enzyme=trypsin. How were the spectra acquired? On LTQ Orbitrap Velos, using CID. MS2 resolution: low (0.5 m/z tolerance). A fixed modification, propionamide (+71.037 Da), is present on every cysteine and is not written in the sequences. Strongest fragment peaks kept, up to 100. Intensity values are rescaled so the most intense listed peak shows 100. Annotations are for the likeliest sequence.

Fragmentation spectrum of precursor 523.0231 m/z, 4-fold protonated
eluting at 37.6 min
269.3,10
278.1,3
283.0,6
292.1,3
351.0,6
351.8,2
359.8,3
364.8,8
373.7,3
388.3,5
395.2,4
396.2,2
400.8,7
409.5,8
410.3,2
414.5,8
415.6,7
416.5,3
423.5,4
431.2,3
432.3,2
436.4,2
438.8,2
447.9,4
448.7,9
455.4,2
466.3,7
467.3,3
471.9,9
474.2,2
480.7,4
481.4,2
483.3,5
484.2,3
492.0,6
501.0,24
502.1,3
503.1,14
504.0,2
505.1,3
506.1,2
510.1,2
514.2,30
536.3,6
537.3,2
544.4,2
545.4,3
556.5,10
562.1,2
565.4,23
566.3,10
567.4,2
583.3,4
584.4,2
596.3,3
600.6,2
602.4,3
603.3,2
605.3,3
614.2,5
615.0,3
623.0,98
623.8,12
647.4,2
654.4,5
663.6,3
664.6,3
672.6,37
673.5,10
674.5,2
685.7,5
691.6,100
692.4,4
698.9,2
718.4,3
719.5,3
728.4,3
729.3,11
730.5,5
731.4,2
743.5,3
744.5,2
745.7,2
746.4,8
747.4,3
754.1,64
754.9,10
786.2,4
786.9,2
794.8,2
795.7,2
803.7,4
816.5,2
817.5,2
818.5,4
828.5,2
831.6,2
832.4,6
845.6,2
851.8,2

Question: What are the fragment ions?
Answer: 388.3 y3; 743.5 y6; 501.0 y8²⁺; 565.4 y9²⁺; 623.0 y10²⁺; 672.6 y11²⁺; 448.7 y11³⁺; 754.1 y12²⁺; 503.1 y12³⁺; 583.3 b5; 746.4 b6; 556.5 y9-H2O²⁺; 729.3 b6-NH3; 471.9 b8-H2O²⁺; 584.4 b5+i; 730.5 b6-NH3+i; 747.4 b6+i

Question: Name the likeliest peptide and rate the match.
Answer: QFHAVYVDEEKNQLIQK
Confidence: 99%

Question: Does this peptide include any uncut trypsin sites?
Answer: It contains 1, located after K11.

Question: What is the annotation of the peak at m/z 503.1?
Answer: m/z 503.1 is identified as y12³⁺, representing the last 12 residues (YVDEEKNQLIQK), charge 3+.